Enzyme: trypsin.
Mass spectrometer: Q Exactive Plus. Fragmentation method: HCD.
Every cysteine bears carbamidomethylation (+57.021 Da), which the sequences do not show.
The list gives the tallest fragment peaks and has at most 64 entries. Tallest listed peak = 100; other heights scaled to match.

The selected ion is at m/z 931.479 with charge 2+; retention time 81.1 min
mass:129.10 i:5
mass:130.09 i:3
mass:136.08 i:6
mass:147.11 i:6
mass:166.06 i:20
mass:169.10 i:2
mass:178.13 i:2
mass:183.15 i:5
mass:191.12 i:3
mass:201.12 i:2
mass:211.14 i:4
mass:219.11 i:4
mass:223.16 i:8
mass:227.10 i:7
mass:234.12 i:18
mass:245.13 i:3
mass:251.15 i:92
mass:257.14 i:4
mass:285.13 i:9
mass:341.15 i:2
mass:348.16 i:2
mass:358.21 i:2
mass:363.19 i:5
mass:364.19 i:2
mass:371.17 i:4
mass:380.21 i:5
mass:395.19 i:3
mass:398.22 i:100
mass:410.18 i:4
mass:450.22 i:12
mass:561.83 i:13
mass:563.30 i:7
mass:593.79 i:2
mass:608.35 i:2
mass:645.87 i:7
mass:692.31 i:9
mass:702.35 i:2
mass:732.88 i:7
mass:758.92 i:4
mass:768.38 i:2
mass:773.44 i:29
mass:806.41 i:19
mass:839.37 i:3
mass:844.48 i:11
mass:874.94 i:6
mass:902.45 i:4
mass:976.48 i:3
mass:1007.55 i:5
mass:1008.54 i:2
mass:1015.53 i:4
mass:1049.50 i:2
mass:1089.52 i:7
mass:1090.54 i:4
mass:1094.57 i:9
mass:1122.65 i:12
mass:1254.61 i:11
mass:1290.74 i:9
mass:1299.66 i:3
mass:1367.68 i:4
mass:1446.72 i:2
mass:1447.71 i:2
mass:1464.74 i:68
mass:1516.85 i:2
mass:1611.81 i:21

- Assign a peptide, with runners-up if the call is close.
  * IHFPLCSYAPIISSEK: 0.99

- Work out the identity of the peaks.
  {"b3": 398.22, "b2": 251.15, "y13": 1464.74, "y7": 773.44, "y14": 1611.81, "y14^2": 806.41, "y4": 450.22, "y11": 1254.61, "y8": 844.48, "int HF": 285.13, "int PLCSYA": 692.31, "y10": 1094.57, "a2": 223.16, "b9": 1089.52, "y5": 563.30, "y13^2": 732.88, "immonium Y": 136.08, "y1": 147.11, "y15^2": 874.94, "y3": 363.19, "b3-18": 380.21, "y9": 1007.55, "int PL-28": 183.15, "y1-18": 129.10, "int HF-28": 257.14, "y12": 1367.68, "int PL": 211.14, "int PLC": 371.17, "y1-17": 130.09, "int FP": 245.13, "b11": 1299.66, "y13-17": 1447.71, "int AP": 169.10, "y13-18": 1446.72, "b6": 768.38, "b10^2": 593.79, "int FPL": 358.21, "int IS": 201.12, "b5": 608.35}

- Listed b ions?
  b2, b3, b5, b6, b9, b10 and b11.

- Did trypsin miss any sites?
  No missed cleavages.

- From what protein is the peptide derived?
  Tubulin alpha chain (GL50803_00103676, A8BPC0, Giardia intestinalis), residues 265 to 280.